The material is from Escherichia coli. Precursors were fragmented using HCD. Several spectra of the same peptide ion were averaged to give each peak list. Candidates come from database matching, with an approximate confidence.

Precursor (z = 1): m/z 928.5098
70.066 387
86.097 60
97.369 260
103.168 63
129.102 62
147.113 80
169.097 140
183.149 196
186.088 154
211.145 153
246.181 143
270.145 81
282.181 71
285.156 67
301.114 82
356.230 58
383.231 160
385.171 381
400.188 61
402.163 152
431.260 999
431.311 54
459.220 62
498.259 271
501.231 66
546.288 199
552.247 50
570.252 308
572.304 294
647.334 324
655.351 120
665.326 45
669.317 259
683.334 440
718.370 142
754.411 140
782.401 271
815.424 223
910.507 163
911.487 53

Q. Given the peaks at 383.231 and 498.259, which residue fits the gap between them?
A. Gap of 115.028 observed, consistent with residue mass 115.027 for aspartate (D).

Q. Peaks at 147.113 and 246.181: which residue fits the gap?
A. Gap: 99.068 | Match: valine (V) | Residue mass: 99.068

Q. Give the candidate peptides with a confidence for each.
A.
  LPATDGQVK	99%

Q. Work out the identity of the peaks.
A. 70.066 is P immonium | 86.097 is L/I immonium | 129.102 is y1-H2O | 147.113 is y1 | 169.097 is PA internal | 183.149 is a2 | 186.088 is GQ internal | 211.145 is b2 | 246.181 is y2 | 270.145 is PAT internal | 282.181 is b3 | 285.156 is GQV internal | 301.114 is DGQ internal | 356.230 is y3-H2O | 383.231 is b4 | 385.171 is PATD internal | 400.188 is DGQV internal | 402.163 is TDGQ internal | 431.260 is y4 | 498.259 is b5 | 546.288 is y5 | 570.252 is PATDGQ internal | 647.334 is y6 | 665.326 is b7-H2O | 683.334 is b7 | 718.370 is y7 | 754.411 is a8 | 782.401 is b8 | 815.424 is y8 | 910.507 is precursor-H2O | 911.487 is precursor-NH3

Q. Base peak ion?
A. The signal at m/z 431.260 corresponds to y4, namely the last 4 residues (GQVK), charge 1+.

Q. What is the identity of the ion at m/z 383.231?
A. The m/z 383.231 peak is b4, meaning the first 4 residues (LPAT), charge 1+.

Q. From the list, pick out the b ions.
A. b2, b3, b4, b5, b7 and b8.

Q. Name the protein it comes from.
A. Tol-Pal system protein TolB (tolB, P0A855), residues 414 to 422.